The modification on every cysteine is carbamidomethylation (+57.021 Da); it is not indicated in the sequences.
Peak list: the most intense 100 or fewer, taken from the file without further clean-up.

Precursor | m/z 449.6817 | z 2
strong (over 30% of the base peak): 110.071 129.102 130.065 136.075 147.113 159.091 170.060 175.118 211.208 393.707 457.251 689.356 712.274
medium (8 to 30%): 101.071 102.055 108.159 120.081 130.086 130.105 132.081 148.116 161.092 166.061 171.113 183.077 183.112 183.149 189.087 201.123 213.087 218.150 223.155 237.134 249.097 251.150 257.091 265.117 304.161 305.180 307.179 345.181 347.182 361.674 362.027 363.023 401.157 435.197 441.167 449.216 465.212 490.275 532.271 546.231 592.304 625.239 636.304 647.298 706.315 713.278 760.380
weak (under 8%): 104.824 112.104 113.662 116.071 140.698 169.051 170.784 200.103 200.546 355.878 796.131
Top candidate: WSCCSAK - 99%
Calculated monoisotopic mass: 897.3473 Da
Precursor error: +1.7 ppm
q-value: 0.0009
Protein: Tyrosine-protein kinase (LOC116286656, A0A6P8H119)
Protein positions: 133-139
Order not shown by the fragments: none
Fragment ions:
129.102 → y_1-H2O
130.086 → y_1-NH3
130.105 → y_1-H2O iso1
147.113 → y_1
159.091 → immonium W
201.123 → y_2-NH3
218.150 → y_2
305.180 → y_3
441.167 → p-NH3^2
465.212 → y_4
625.239 → y_5
712.274 → y_6
713.278 → y_6 iso1

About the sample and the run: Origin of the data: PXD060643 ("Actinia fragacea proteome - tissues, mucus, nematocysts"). The sample analysed here came from Actinia fragacea. The sample: material: nematocysts; extract: SDT buffer protein extract, trypsin digest. Proteins were cut into peptides with trypsin. MS instrument: Q Exactive HF.